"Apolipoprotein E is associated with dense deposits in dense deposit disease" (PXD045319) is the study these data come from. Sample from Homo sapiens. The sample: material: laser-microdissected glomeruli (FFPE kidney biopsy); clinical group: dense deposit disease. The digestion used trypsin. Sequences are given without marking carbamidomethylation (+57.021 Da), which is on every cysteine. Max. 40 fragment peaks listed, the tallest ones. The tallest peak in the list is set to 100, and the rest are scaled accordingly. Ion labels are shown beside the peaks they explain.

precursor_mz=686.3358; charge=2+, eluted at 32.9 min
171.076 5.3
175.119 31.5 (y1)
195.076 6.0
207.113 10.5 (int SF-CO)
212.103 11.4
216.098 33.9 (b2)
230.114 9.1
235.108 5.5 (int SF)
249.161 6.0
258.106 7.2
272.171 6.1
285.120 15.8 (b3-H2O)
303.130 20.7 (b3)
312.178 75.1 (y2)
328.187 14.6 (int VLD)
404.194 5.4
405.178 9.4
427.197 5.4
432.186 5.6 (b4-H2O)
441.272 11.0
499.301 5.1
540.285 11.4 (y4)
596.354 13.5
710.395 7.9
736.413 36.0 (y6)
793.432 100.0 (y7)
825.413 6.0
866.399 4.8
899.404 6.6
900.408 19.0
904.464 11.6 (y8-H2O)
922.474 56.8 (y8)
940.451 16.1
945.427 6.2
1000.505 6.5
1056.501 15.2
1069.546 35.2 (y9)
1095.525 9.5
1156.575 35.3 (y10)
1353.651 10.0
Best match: TNSFEGPVLDHR
Est. probability: 0.99
Chemical formula: C59H90N18O20; Calculated monoisotopic mass: 1370.6579 Da; Bond coverage: 8 of 11; Protein: Complement component C8 beta chain (C8B, P07358); Organism: Homo sapiens